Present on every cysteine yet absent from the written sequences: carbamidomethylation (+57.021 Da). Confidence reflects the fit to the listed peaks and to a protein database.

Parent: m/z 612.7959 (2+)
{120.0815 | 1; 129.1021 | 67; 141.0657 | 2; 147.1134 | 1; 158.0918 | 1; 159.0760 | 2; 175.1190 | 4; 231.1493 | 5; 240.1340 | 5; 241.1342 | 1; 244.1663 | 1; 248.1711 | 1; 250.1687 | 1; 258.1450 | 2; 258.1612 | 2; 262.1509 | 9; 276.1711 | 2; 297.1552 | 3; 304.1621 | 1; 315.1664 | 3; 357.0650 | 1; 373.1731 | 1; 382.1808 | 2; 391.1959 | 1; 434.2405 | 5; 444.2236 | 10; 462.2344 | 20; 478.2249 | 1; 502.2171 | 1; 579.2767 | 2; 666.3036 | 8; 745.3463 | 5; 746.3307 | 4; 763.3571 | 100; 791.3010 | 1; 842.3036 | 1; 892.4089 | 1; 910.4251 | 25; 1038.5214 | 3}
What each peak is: 175.1190 y1; 262.1509 y2; 391.1959 y3; 478.2249 y4; 579.2767 y5; 666.3036 y6; 763.3571 y7; 382.1808 y7++; 910.4251 y8; 1038.5214 y9; 315.1664 b3; 462.2344 b4; 158.0918 y1-NH3; 745.3463 y7-H2O; 746.3307 y7-NH3; 373.1731 y7-H2O++; 892.4089 y8-H2O; 297.1552 b3-H2O; 444.2236 b4-H2O; 159.0760 a2; 434.2405 a4; 240.1340 int EK-H2O; 258.1450 int EK; 276.1711 int KF; 502.2171 int PSTSE; 120.0815 F immonium
Possible peptides:
#1 GEKFPSTSESR (confident)
Modified residues: none | Molecular formula: C51H81N15O20 | Theoretical neutral mass: 1223.5782 Da | Error: -0.8 ppm | Share of listed intensity explained: 72% | Cleavages seen: 9 of 10 | Protein: Butyrophilin subfamily 1 member A1 (BTN1A1, Q13410) | Protein positions: 182-192 | Protein's organism: Homo sapiens | Observed mass: 1223.577 Da | Residues the ladder does not order: G1-E2

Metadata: In terms of species, the sample is from Homo sapiens. The proteins had been digested by trypsin. How were the ions fragmented? By HCD.